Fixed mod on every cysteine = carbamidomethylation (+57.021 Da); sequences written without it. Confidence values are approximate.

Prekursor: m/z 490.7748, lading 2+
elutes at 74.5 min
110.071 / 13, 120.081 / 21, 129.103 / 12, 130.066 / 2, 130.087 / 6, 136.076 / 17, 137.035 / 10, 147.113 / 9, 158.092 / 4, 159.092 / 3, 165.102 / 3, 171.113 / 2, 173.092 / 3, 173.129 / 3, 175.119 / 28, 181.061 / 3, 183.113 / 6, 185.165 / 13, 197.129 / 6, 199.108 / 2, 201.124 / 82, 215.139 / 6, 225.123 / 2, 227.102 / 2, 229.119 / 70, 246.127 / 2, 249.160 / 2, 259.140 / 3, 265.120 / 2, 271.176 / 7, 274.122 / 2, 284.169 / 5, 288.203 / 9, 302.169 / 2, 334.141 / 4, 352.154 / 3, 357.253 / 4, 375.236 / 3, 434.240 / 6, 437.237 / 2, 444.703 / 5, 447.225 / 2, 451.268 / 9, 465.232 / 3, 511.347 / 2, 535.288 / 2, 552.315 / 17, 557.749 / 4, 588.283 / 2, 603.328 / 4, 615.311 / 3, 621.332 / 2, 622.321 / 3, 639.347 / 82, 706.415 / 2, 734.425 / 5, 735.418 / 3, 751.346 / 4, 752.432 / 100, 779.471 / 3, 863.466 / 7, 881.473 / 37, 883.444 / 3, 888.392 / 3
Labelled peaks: 752.432: y6 | 201.124: a2 | 639.347: y5 | 229.119: b2 | 881.473: y7 | 175.119: y1 | 552.315: y4 | 136.076: immonium Y | 451.268: y3 | 288.203: y2 | 863.466: y7-H2O | 271.176: y2-NH3 | 434.240: y3-NH3 | 734.425: y6-H2O | 334.141: internal-STY-H2O | 158.092: y1-NH3 | 622.321: y5-NH3 | 352.154: internal-STY | 465.232: internal-ISTY | 621.332: y5-H2O | 265.120: internal-TY | 535.288: y4-NH3 | 302.169: internal-IST
Likeliest peptide: VEISTYLR - 99%
Modified residues: none; Mass error: +1.2 ppm; Intensity explained: 72%; Cleavages seen: 7 of 7; Measured neutral mass: 979.535 Da; Residues the ladder does not order: none

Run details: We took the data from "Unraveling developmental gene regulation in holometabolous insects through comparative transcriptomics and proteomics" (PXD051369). Organism of origin: Bombyx mori. Conditions of this sample: material: whole animal; time: egg, freshly laid (white); stage: egg. Digestion was done with trypsin. Instrument: Orbitrap Exploris 480, HCD.